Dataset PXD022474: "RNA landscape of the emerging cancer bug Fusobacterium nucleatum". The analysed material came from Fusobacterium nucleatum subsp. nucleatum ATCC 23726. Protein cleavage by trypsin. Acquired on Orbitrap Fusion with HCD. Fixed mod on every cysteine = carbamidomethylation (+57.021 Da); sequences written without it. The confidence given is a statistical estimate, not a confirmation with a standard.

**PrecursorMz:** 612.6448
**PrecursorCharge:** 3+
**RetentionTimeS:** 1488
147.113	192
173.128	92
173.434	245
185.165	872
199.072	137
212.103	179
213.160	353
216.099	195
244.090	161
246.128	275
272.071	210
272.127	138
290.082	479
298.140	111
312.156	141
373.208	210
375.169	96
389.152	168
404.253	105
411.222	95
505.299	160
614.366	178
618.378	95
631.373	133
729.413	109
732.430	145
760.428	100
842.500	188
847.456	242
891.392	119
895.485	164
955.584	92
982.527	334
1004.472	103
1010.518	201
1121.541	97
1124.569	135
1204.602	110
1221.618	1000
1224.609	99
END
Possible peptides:
1. IVECIPNYSEGKDLAK | 0.99
Elemental formula: C80H130N20O27S
Precursor mass error: -0.5 ppm
Intensity explained: 54%
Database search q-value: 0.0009
From protein: glutamate formimidoyltransferase (ftcD, D5RBK0)
Taxon: Fusobacterium nucleatum
Precursor neutral mass: 1834.913 Da
Residues whose order the peaks leave open: I1-V2, E3-I5, G11-A15
Annotated peaks: y1 = 147.11, a2 = 185.17, internal PN = 212.10, b2 = 213.16, internal EC-H2O = 272.07, internal EC = 290.08, internal PNY = 375.17, internal VEC = 389.15, y6 = 631.37, y7 = 760.43, y8 = 847.46, y9 = 1010.52, y10 = 1124.57, y11-NH3 = 1204.60, y11 = 1221.62
Further peaks fit a co-eluting peptide: NESYNLTGSIK/2 at m/z 613.31, with y4 = 404.25, y5 = 505.30, y7 = 732.43, y9 = 982.53